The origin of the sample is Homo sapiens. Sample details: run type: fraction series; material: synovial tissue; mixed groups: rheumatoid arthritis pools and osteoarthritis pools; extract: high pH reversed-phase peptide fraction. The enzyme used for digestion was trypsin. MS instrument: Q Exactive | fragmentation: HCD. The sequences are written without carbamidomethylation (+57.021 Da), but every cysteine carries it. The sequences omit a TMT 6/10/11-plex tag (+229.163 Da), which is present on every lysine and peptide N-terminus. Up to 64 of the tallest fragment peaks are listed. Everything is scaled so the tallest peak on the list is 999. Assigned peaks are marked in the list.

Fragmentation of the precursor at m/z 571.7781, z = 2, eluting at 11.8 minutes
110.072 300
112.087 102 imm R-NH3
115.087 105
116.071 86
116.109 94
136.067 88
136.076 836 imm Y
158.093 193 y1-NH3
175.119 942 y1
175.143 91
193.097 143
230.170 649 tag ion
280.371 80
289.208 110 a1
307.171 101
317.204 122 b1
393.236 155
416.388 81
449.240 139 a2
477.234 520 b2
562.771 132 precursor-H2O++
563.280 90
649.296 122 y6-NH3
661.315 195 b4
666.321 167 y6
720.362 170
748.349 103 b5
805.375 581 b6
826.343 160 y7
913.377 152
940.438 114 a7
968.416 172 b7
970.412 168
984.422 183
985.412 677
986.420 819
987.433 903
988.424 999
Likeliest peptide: SCPSSGYR
Match probability: 0.99
Close rivals: -
Mods: only the fixed ones
Calculated monoisotopic mass: 1141.5389 Da
Bonds covered: 6 of 7
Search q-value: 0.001
Protein match: Fibulin-1 (FBLN1, P23142)
Protein's organism: Homo sapiens
Cleavage: one end was not made by the enzyme